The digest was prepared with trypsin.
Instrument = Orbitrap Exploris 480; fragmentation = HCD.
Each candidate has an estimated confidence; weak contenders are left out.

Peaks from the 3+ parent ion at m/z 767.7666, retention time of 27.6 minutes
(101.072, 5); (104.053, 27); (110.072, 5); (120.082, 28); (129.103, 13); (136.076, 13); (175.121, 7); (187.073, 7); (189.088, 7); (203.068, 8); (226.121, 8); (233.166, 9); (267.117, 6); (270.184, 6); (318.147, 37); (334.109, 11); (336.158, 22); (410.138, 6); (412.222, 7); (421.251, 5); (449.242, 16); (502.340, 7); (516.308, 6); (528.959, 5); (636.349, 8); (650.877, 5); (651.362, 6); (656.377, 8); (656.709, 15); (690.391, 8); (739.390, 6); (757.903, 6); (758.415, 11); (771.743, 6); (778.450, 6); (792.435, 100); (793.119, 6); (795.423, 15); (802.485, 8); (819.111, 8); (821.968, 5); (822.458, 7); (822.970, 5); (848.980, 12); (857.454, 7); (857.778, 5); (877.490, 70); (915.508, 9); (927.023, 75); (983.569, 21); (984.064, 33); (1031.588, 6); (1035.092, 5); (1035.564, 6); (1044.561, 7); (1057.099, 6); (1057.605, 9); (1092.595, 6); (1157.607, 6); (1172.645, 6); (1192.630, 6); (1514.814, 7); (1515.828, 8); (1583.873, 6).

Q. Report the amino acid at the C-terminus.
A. It is arginine (R).

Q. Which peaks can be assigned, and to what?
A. 175.121 (y1 +R); 502.340 (y4 +TLL); 778.450 (y6 +FE); 915.508 (y7 +H); 1044.561 (y8 +E); 1172.645 (y9 +K); 650.877 (y10++ +K); 1583.873 (y13 +PGE); 792.435 (y13++); 848.980 (y14++ +L); 877.490 (y15++ +G); 927.023 (y16++ +V); 983.569 (y17++ +I); 1057.099 (y18++ +F); 189.088 (b2 +ST); 336.158 (b3 +F); 449.242 (b4 +I); 318.147 (b3-H2O); 421.251 (a4); 187.073 (int(GE)); 270.184 (int(IVG)); 412.222 (int(PGEK)); 110.072 (H immonium); 120.082 (F immonium); 984.064 (y17++ isotope); 1057.605 (y18++ isotope)

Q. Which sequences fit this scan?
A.
* STFIVGLPGEKKEHFETLLR: 99%

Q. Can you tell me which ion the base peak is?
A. The signal at m/z 792.435 is annotated y13++: the last 13 residues (PGEKKEHFETLLR), charge 2+.

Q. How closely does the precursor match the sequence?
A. Expected m/z 767.7582; deviation +10.9 ppm.

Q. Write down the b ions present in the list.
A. b2, b3 and b4.